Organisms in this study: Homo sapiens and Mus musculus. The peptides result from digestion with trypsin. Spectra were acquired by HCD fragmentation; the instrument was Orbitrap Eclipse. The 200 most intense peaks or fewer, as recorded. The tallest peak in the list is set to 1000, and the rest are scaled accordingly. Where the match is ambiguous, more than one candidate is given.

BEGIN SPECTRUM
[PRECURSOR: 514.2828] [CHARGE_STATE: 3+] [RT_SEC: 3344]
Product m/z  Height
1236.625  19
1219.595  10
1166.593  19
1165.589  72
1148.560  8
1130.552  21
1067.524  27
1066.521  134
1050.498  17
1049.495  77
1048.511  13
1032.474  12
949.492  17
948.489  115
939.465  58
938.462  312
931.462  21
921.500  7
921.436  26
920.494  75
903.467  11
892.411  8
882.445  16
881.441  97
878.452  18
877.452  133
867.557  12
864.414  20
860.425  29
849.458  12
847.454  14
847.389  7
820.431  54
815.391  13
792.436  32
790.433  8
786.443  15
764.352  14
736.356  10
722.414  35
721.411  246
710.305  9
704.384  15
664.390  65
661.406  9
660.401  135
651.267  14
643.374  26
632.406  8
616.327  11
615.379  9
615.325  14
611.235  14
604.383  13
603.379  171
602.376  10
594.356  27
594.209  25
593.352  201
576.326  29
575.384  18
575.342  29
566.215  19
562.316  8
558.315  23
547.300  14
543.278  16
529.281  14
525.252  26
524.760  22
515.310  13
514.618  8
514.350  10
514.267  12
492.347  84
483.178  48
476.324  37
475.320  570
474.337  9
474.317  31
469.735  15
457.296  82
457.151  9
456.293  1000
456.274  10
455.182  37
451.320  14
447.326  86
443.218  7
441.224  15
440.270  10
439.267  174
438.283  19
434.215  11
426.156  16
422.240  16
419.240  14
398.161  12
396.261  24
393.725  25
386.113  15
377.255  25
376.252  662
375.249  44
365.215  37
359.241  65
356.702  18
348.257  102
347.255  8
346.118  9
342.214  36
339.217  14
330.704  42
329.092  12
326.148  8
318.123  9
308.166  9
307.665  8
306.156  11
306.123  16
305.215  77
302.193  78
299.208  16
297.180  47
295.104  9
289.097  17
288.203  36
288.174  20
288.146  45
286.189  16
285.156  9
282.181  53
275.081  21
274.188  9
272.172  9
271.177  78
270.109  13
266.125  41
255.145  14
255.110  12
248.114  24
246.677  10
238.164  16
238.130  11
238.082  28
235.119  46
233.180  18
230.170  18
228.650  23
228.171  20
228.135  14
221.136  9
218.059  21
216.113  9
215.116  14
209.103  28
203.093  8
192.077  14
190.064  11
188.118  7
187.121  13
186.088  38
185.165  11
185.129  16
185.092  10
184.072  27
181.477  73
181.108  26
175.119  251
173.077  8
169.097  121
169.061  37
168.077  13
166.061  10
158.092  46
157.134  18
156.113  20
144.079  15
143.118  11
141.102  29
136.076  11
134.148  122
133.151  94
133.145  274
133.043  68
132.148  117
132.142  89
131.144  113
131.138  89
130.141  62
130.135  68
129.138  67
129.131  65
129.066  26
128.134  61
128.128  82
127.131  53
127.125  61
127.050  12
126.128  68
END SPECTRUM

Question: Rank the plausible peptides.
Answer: [+304.2071]-AVQGC[+57.0215]GAHPAIR (99%)

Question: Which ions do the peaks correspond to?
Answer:
reporter	126.128
reporter	127.125
reporter	127.131
reporter	128.128
reporter	128.134
GA internal	129.066
reporter	129.131
reporter	129.138
reporter	130.135
reporter	130.141
reporter	131.138
reporter	131.144
reporter	132.142
reporter	132.148
imm C(cam)	133.043
reporter	133.145
reporter	133.151
reporter	134.148
PA-CO internal	141.102
AI-CO internal	157.134
y1-NH3	158.092
PA internal	169.097
y1	175.119
AH-CO internal	181.108
AI internal	185.129
QG internal	186.088
GC[+57.0215]-CO internal	190.064
AH internal	209.103
GC[+57.0215] internal	218.059
VQ internal	228.135
y4²⁺	228.650
HP internal	235.119
GAH internal	266.125
y2-NH3	271.177
GC[+57.0215]G internal	275.081
PAI internal	282.181
VQG internal	285.156
y2	288.203
C[+57.0215]GA internal	289.097
y5²⁺	297.180
whole tag	305.215
AHP internal	306.156
y3-NH3	342.214
QGC[+57.0215] internal	346.118
a1	348.257
y3	359.241
b1	376.252
b1+i	377.255
HPAI internal	419.240
C[+57.0215]GAH internal	426.156
y4-H2O	438.283
y4-NH3	439.267
y4-NH3+i	440.270
y8²⁺	441.224
a2	447.326
y4	456.293
y4+i	457.296
y9²⁺	469.735
b2	475.320
b2+i	476.324
y10-NH3²⁺	525.252
b8²⁺	543.278
a3	575.384
y5-NH3	576.326
y5	593.352
y5+i	594.356
b3	603.379
b3+i	604.383
a4	632.406
b4-NH3	643.374
b4	660.401
b4+i	661.406
y6	664.390
y7-NH3	704.384
y7	721.411
y7+i	722.414
a5	792.436
b5	820.431
a6	849.458
b6-NH3	860.425
y8-NH3	864.414
b6	877.452
b6+i	878.452
y8	881.441
y8+i	882.445
a7	920.494
y9-NH3	921.436
a7+i	921.500
b7-NH3	931.462
y9	938.462
y9+i	939.465
b7	948.489
b7+i	949.492
y10-NH3	1049.495
y10-NH3+i	1050.498
y10	1066.521
y10+i	1067.524
y11-NH3	1148.560
y11	1165.589
y11+i	1166.593

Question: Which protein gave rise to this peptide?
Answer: Neurofibromin (NF1, P21359, Homo sapiens), residues 450 to 461 (not unique: other genes encoding it, 1).

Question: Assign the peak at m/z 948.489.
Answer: The signal at m/z 948.489 corresponds to b7, namely the first 7 residues (AVQGCGA), charge 1+.

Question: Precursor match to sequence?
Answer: Theoretical m/z = 514.2828, thus error = +0.1 ppm.

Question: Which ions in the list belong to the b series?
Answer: b1, b2, b3, b4, b5, b6, b7 and b8.